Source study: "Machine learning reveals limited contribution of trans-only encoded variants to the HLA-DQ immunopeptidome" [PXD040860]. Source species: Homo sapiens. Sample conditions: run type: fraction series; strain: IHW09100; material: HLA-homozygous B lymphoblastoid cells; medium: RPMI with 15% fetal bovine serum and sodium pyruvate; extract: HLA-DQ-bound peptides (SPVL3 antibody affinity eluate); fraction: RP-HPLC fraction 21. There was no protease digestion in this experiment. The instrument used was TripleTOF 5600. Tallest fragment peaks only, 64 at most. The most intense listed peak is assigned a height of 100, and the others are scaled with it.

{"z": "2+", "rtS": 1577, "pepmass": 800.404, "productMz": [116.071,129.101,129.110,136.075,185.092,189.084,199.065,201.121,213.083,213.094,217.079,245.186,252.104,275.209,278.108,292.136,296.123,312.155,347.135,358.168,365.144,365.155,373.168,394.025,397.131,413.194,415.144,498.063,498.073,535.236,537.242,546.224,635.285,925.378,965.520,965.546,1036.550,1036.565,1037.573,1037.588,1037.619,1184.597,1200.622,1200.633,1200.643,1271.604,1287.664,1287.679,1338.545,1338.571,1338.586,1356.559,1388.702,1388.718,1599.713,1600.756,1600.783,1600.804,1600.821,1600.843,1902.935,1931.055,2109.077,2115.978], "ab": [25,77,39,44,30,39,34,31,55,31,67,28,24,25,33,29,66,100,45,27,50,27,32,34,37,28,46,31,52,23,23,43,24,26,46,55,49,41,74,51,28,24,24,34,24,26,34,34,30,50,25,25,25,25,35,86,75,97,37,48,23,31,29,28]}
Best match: DPTSYAGYIEDLKK (highly likely)
Mods: none
Molecular formula: C72H110N16O25
Explained intensity: 18%
Cleavages seen: 4 of 13
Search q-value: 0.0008
Taxon: Homo sapiens
Precursor neutral mass: 1598.793 Da
What each peak is: 275.209 (y2) | 965.520 (y8) | 1036.565 (y9) | 213.083 (b2) | 635.285 (b6) | 129.101 (y1-H2O) | 296.123 (b3-H2O) | 546.224 (b5-H2O) | 185.092 (a2) | 136.075 (Imm-Y)